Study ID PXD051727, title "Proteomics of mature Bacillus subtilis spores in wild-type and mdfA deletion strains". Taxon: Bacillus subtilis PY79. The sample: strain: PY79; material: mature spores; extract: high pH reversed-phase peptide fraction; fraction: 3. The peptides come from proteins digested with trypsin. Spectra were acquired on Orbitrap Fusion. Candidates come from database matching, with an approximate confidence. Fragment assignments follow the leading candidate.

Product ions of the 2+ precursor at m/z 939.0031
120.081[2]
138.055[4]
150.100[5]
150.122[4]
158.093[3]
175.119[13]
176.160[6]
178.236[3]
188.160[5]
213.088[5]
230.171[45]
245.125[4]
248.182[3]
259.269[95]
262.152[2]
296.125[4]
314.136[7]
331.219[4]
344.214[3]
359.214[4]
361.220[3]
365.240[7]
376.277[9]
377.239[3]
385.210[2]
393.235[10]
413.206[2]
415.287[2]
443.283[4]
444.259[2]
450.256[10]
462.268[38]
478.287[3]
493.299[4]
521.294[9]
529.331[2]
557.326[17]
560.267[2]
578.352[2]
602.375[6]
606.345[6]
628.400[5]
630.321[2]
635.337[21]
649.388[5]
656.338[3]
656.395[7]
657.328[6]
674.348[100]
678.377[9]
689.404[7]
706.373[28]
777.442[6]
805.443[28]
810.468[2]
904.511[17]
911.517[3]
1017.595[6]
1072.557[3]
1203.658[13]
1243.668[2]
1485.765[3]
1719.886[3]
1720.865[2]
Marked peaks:
- y1 +R, 175.119
- y2 +S, 262.152
- y3 +V, 361.220
- y4 +T, 462.268
- y6 +PD, 674.348
- y10, 1072.557
- b1 +(+229.16)-Y, 393.235
- b2 +G, 450.256
- b3 +A, 521.294
- b4 +N, 635.337
- b5 +A, 706.373
- b6 +V, 805.443
- b7 +V, 904.511
- b8 +I, 1017.595
- b10 +AD, 1203.658
- y1-NH3, 158.093
- y2-NH3, 245.125
- y4-H2O, 444.259
- y5-NH3, 560.267
- y6-H2O, 656.338
- y6-NH3, 657.328
- a1, 365.240
- a3, 493.299
- a5, 678.377
- a6, 777.442
- DP internal, 213.088
- PDT-H2O internal, 296.125
- PDT internal, 314.136
- PDTV internal, 413.206
- cleaved tag, 230.171
Peptide matches:
  (+229.16)-YGANAVVIADPDTVSR	confident, 99%
Modifications: a TMT 6/10/11-plex tag on the N-terminus
Calculated monoisotopic mass: 1875.9893 Da
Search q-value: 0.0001
Protein: Probable spore germination lipoprotein YlaJ (ylaJ, O07634)
Location: 116-131
Species: Bacillus subtilis
Measured neutral mass: 1875.992 Da
Order taken from the database: A9-D10, P11-D12